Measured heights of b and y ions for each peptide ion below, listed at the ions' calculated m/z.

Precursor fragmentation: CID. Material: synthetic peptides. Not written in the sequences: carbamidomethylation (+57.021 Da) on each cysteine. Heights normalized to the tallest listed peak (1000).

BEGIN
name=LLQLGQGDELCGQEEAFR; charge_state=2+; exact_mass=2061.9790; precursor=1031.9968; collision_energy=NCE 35
x=322.187 y=60 = y2, x=355.234 y=140 = b3, x=393.224 y=140 = y3, x=468.318 y=70 = b4, x=522.267 y=160 = y4, x=525.340 y=70 = b5,
x=555.256 y=50 = y9^2, x=619.777 y=40 = y10^2, x=651.310 y=270 = y5, x=653.398 y=180 = b6, x=677.291 y=40 = y11^2, x=710.420 y=80 = b7,
x=769.831 y=90 = y13^2, x=779.368 y=270 = y6, x=798.341 y=220 = y14^2, x=825.446 y=210 = b8, x=836.390 y=820 = y7, x=854.883 y=310 = y15^2,
x=918.913 y=420 = y16^2, x=954.489 y=170 = b9, x=975.455 y=170 = y17^2, x=996.420 y=1000 = y8, x=1067.573 y=210 = b10, x=1109.504 y=290 = y9,
x=1227.604 y=220 = b11, x=1238.547 y=270 = y10, x=1284.625 y=50 = b12, x=1353.574 y=220 = y11, x=1410.595 y=670 = y12, x=1412.684 y=160 = b13,
x=1538.654 y=160 = y13, x=1541.726 y=110 = b14, x=1595.675 y=500 = y14, x=1670.769 y=100 = b15, x=1708.760 y=210 = y15, x=1741.806 y=90 = b16,
x=1888.875 y=90 = b17
END

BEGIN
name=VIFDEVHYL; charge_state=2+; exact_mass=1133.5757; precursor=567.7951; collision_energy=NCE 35
x=213.160 y=560 = b2, x=295.165 y=50 = y2, x=360.228 y=80 = b3, x=432.224 y=190 = y3, x=461.719 y=360 = y7^2, x=475.255 y=70 = b4,
x=502.248 y=130 = b8^2, x=518.261 y=40 = y8^2, x=531.293 y=180 = y4, x=604.298 y=90 = b5, x=660.335 y=120 = y5, x=703.366 y=100 = b6,
x=775.362 y=350 = y6, x=840.425 y=70 = b7, x=922.430 y=1000 = y7, x=1003.488 y=40 = b8, x=1035.515 y=50 = y8
END

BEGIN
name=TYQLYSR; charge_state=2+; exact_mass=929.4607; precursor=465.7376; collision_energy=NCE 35
x=175.119 y=20 = y1, x=262.151 y=80 = y2, x=265.118 y=310 = b2, x=333.682 y=100 = y5^2, x=393.177 y=130 = b3, x=415.214 y=40 = y6^2,
x=425.214 y=240 = y3, x=506.261 y=110 = b4, x=538.298 y=350 = y4, x=666.357 y=1000 = y5, x=669.324 y=40 = b5, x=756.356 y=20 = b6
END

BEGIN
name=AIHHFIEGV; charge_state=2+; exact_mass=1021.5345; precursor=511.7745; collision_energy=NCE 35
x=175.108 y=130 = y2, x=185.128 y=20 = b2, x=304.150 y=170 = y3, x=322.187 y=40 = b3, x=360.203 y=120 = b6^2, x=417.234 y=50 = y4,
x=419.714 y=140 = y7^2, x=424.724 y=1000 = b7^2, x=453.235 y=940 = b8^2, x=459.246 y=80 = b4, x=476.256 y=30 = y8^2, x=564.303 y=40 = y5,
x=606.315 y=180 = b5, x=701.362 y=60 = y6, x=719.399 y=790 = b6, x=838.421 y=100 = y7, x=848.441 y=390 = b7, x=905.463 y=100 = b8
END

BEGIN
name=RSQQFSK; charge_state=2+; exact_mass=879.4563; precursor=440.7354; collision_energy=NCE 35
x=147.113 y=407 = y1, x=234.145 y=444 = y2, x=244.140 y=407 = b2, x=250.632 y=185 = b4^2, x=319.169 y=222 = y5^2, x=324.167 y=74 = b5^2,
x=362.685 y=593 = y6^2, x=367.683 y=148 = b6^2, x=372.199 y=333 = b3, x=381.213 y=444 = y3, x=500.258 y=704 = b4, x=509.272 y=259 = y4,
x=637.330 y=148 = y5, x=647.326 y=1000 = b5, x=724.362 y=148 = y6, x=734.358 y=889 = b6
END

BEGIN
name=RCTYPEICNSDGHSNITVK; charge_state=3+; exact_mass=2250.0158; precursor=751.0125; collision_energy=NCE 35
x=246.181 y=65 = y2, x=317.139 y=32 = b2, x=331.198 y=32 = y6^2, x=339.655 y=65 = b5^2, x=347.229 y=226 = y3, x=399.727 y=65 = y7^2,
x=404.176 y=32 = b6^2, x=418.187 y=65 = b3, x=428.238 y=258 = y8^2, x=460.313 y=194 = y4, x=485.751 y=97 = y9^2, x=529.267 y=161 = y10^2,
x=540.734 y=32 = b8^2, x=574.356 y=194 = y5, x=581.250 y=516 = b4, x=586.289 y=226 = y11^2, x=597.755 y=97 = b9^2, x=641.271 y=194 = b10^2,
x=661.388 y=452 = y6, x=666.304 y=484 = y12^2, x=678.303 y=419 = b5, x=698.785 y=419 = b11^2, x=722.846 y=1000 = y13^2, x=727.295 y=355 = b12^2,
x=787.367 y=161 = y14^2, x=795.825 y=290 = b13^2, x=798.447 y=129 = y7, x=807.345 y=936 = b6, x=835.894 y=97 = y15^2, x=839.341 y=194 = b14^2,
x=855.468 y=290 = y8, x=896.362 y=419 = b15^2, x=917.425 y=355 = y16^2, x=920.429 y=548 = b7, x=952.904 y=645 = b16^2, x=967.949 y=65 = y17^2,
x=970.495 y=355 = y9, x=1003.428 y=323 = b17^2, x=1047.965 y=65 = y18^2, x=1052.962 y=613 = b18^2, x=1057.527 y=258 = y10, x=1080.460 y=194 = b8,
x=1171.570 y=194 = y11, x=1194.503 y=97 = b9, x=1281.535 y=32 = b10, x=1331.601 y=65 = y12, x=1396.562 y=129 = b11, x=1453.583 y=65 = b12
END

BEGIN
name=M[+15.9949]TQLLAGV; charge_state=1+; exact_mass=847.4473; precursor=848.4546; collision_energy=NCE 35
x=249.090 y=10 = b2, x=359.229 y=20 = y4, x=377.149 y=80 = b3, x=472.313 y=60 = y5, x=490.233 y=210 = b4, x=600.372 y=50 = y6,
x=603.317 y=500 = b5, x=674.354 y=1000 = b6, x=731.376 y=520 = b7
END

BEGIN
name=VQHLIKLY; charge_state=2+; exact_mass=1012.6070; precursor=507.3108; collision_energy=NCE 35
x=182.081 y=610 = y1, x=228.134 y=160 = b2, x=239.642 y=20 = b4^2, x=268.676 y=20 = y4^2, x=295.165 y=330 = y2, x=296.184 y=40 = b5^2,
x=325.218 y=10 = y5^2, x=360.232 y=100 = b6^2, x=365.193 y=150 = b3, x=393.747 y=820 = y6^2, x=416.774 y=1000 = b7^2, x=423.260 y=190 = y3,
x=457.777 y=90 = y7^2, x=478.277 y=160 = b4, x=536.344 y=160 = y4, x=591.361 y=280 = b5, x=649.428 y=160 = y5, x=719.456 y=190 = b6,
x=786.487 y=610 = y6, x=832.540 y=670 = b7
END